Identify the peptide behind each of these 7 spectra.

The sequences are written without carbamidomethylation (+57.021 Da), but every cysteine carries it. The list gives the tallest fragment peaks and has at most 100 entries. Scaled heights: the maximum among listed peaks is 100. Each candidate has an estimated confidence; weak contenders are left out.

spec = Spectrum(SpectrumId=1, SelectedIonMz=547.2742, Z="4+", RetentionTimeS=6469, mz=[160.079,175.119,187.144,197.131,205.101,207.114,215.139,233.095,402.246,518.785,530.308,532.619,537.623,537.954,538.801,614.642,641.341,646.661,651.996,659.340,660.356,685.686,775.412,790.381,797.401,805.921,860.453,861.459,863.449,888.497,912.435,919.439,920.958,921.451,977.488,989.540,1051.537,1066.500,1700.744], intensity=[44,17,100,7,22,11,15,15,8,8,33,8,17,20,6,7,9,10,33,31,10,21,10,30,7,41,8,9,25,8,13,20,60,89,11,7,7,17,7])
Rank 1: MTLDDFRIKFEMEQNLR (high, 99%)
Mods: none
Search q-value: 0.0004
Organism: Homo sapiens
Measured neutral mass: 2185.068 Da
Assigned peaks:
mz,ion
175.119,y1
402.246,y3
530.308,y4
659.340,y5
790.381,y6
919.439,y7
1066.500,y8
805.921,y12 2+
537.623,y12 3+
863.449,y13 2+
920.958,y14 2+
977.488,y15 2+
651.996,y15 3+
685.686,y16 3+
233.095,b2
641.341,y5-H2O
797.401,y12-NH3 2+
912.435,y14-NH3 2+
205.101,a2
187.144,TL-CO internal
197.131,TL-H2O internal
215.139,TL internal
537.954,y12 3+ iso1

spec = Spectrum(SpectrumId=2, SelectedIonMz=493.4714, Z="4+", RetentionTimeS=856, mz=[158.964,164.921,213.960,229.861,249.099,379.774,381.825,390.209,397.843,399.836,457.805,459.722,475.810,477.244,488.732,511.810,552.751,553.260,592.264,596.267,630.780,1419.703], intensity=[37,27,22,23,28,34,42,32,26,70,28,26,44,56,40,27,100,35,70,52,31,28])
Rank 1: HGSRHQQSADSSTDSGTGR (fairly high, 90%)
Mods: none
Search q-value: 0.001
Organism: Homo sapiens
Measured neutral mass: 1969.856 Da
Assigned peaks:
mz,ion
390.209,y4
477.244,y5
592.264,y6
459.722,b8 2+
552.751,b10 2+
596.267,b11 2+
397.843,b11 3+
630.780,b12-H2O 2+

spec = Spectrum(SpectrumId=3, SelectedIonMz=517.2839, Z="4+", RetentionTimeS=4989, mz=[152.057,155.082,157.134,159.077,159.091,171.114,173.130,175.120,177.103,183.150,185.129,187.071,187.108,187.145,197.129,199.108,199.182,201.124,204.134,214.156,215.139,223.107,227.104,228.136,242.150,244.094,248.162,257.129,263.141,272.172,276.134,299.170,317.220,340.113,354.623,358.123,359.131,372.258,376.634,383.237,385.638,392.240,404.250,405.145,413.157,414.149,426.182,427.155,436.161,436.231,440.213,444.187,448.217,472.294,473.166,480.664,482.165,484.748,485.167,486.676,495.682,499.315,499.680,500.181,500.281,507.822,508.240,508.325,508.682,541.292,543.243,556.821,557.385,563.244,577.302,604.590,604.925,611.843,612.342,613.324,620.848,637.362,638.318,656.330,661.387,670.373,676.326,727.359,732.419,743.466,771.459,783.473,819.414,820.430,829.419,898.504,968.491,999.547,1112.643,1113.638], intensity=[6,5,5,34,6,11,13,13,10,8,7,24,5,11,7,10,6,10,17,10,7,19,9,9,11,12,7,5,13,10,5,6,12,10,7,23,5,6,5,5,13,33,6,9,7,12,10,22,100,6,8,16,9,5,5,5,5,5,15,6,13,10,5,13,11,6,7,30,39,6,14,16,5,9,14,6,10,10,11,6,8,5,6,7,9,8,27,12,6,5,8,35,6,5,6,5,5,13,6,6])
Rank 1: DAGEGLLAVQITDPEGKPKK (high, 99%)
Mods: none
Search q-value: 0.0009
Organism: Homo sapiens
Measured neutral mass: 2065.106 Da
Assigned peaks:
mz,ion
372.258,y3
557.385,y5
783.473,y7
392.240,y7 2+
898.504,y8
999.547,y9
500.281,y9 2+
1112.643,y10
556.821,y10 2+
620.848,y11 2+
670.373,y12 2+
187.071,b2
244.094,b3
543.243,b6
656.330,b7
727.359,b8
383.237,y7-H2O 2+
611.843,y11-H2O 2+
612.342,y11-NH3 2+
661.387,y12-H2O 2+
638.318,b7-H2O
159.077,a2
299.170,AVQ internal
1113.638,y10 iso1

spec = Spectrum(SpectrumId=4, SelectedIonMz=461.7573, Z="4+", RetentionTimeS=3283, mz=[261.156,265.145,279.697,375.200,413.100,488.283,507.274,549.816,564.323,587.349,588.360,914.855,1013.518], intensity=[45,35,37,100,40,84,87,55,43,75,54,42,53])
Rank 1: IKTQEREQIMVLNNK (fairly high, 90%)
Mods: none
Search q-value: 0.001
Organism: Homo sapiens
Measured neutral mass: 1843.000 Da
Assigned peaks:
mz,ion
261.156,y2
375.200,y3
488.283,y4
587.349,y5
507.274,b8 2+

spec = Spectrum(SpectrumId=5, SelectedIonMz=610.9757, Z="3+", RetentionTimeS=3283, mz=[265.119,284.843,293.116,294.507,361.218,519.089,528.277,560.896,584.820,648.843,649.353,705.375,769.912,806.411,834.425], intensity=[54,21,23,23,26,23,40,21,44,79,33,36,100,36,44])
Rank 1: YEELQITAGRHGDSVR (fairly high, 90%)
Mods: none
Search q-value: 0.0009
Organism: Homo sapiens
Measured neutral mass: 1829.905 Da
Assigned peaks:
mz,ion
361.218,y3
528.277,y10 2+
584.820,y11 2+
648.843,y12 2+
705.375,y13 2+
769.912,y14 2+
834.425,y15 2+
293.116,b2
265.119,a2

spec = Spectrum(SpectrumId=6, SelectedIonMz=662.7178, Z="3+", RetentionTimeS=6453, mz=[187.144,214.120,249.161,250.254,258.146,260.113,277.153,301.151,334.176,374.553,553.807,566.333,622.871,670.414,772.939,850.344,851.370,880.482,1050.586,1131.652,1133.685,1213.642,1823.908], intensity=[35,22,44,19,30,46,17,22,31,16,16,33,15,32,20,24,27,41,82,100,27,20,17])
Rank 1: GVTIASGGVLPNIHPELLAK (fairly high, 90%)
Mods: none
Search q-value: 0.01
Organism: Homo sapiens
Measured neutral mass: 1985.132 Da
Assigned peaks:
mz,ion
670.414,y6
1131.652,y10
566.333,y10 2+
622.871,y11 2+
772.939,y15 2+
258.146,b3
214.120,GGV internal
301.151,SGGV internal

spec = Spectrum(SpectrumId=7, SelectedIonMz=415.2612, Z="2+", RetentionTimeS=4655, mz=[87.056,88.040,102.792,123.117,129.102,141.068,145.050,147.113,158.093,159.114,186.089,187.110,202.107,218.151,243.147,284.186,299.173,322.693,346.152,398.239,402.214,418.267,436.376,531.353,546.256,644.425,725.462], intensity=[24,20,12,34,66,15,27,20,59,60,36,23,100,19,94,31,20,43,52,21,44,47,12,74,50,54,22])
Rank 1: NALLSLAK (fairly high, 85%)
Mods: none
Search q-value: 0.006
Organism: Homo sapiens
Measured neutral mass: 828.508 Da
Assigned peaks:
mz,ion
147.113,y1
218.151,y2
418.267,y4
531.353,y5
186.089,b2
299.173,b3
129.102,y1-H2O
87.056,a1
158.093,a2

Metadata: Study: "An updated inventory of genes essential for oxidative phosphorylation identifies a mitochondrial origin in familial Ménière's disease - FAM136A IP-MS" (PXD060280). Organism: Homo sapiens. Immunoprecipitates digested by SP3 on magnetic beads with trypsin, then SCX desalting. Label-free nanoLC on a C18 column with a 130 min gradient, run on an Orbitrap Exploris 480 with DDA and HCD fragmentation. Digestion: trypsin. Fragmentation by HCD; spectra measured on Orbitrap Exploris 480.